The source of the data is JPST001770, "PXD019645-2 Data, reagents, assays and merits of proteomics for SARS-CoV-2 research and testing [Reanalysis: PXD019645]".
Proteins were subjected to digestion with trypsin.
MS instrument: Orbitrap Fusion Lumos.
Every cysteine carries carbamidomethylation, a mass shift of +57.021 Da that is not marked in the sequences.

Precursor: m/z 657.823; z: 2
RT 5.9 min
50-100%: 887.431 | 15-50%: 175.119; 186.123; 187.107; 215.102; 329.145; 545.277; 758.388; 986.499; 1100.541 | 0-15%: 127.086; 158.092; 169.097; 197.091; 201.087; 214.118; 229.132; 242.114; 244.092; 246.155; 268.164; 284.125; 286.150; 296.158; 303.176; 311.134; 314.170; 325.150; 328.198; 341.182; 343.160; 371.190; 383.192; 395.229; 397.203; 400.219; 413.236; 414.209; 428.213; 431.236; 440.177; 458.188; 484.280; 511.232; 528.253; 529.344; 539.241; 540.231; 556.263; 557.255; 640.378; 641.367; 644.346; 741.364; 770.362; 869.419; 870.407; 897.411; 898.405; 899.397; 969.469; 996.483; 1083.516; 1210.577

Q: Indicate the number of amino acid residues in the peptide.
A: Residues: 11.

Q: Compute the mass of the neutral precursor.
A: A neutral mass of 1313.631 Da follows from (m/z − 1.00728) × 2.

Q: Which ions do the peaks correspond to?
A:
ion	m/z
y1	175.12
y2	303.18
y3	431.24
y4	545.28
y5	644.35
y6	758.39
y7	887.43
y8	986.50
y9	1100.54
b2	215.10
b3	329.15
b4	428.21
b5	557.26
b7	770.36
y1-NH3	158.09
y2-NH3	286.15
y3-NH3	414.21
y4-NH3	528.25
y6-NH3	741.36
y7-H2O	869.42
y7-NH3	870.41
y8-NH3	969.47
y9-NH3	1083.52
b2-H2O	197.09
b3-H2O	311.13
b5-H2O	539.24
b5-NH3	540.23
a2	187.11
a4	400.22
internal VN-CO	186.12
internal VN	214.12
internal EN	244.09
internal NVE-H2O	325.15
internal NVE	343.16

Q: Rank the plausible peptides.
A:
- DVNVENVNQQR 99%

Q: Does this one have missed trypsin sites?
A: No missed sites.

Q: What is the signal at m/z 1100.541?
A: The annotation at m/z 1100.541 is y9, which stands for the last 9 residues (NVENVNQQR), charge 1+.

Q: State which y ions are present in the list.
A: y1, y2, y3, y4, y5, y6, y7, y8 and y9.